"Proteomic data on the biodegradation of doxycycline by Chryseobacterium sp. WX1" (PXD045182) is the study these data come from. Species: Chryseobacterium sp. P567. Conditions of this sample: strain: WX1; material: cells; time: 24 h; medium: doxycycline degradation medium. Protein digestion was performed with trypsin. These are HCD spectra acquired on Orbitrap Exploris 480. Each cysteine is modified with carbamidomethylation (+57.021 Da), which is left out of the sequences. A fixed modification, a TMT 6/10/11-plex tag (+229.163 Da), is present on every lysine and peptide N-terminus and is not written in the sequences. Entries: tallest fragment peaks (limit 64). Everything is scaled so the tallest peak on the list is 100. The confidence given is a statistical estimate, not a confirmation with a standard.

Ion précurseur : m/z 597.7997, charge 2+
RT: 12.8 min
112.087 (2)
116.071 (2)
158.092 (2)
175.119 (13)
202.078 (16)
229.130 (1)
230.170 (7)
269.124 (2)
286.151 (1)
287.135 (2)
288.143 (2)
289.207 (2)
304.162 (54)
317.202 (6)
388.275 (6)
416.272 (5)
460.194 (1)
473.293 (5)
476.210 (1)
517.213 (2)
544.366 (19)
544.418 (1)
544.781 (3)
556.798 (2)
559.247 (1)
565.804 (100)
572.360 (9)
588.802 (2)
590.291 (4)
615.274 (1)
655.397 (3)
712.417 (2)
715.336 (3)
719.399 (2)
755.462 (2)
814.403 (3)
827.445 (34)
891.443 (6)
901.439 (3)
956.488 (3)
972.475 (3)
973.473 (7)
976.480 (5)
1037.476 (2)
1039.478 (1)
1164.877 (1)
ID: SVGVM[+15.9949]GDER
Assignment confidence: good
Formula: C45[13C]4H84N13[15N]O18S
Monoisotopic mass: 1193.5913 Da
Precursor neutral mass: 1193.585 Da
Ions assigned:
112.087 (2) [imm R-NH3]
116.071 (2) [none]
158.092 (2) [y1-NH3]
175.119 (13) [y1]
202.078 (16) [none]
229.130 (1) [none]
230.170 (7) [intact tag]
269.124 (2) [none]
286.151 (1) [y2-H2O]
287.135 (2) [y2-NH3]
288.143 (2) [none]
289.207 (2) [a1]
304.162 (54) [y2]
317.202 (6) [b1]
388.275 (6) [a2]
416.272 (5) [b2]
460.194 (1) [none]
473.293 (5) [b3]
476.210 (1) [y4]
517.213 (2) [none]
544.366 (19) [a4]
544.418 (1) [none]
544.781 (3) [none]
556.798 (2) [none]
559.247 (1) [y5-CH4SO]
565.804 (100) [precursor-CH4SO++]
572.360 (9) [b4]
588.802 (2) [precursor-H2O++]
590.291 (4) [none]
615.274 (1) [none]
655.397 (3) [b5-CH4SO]
712.417 (2) [b6-CH4SO]
715.336 (3) [y7-CH4SO]
719.399 (2) [b5]
755.462 (2) [none]
814.403 (3) [y8-CH4SO]
827.445 (34) [b7-CH4SO]
891.443 (6) [b7]
901.439 (3) [none]
956.488 (3) [b8-CH4SO]
972.475 (3) [none]
973.473 (7) [none]
976.480 (5) [none]
1037.476 (2) [none]
1039.478 (1) [none]
1164.877 (1) [none]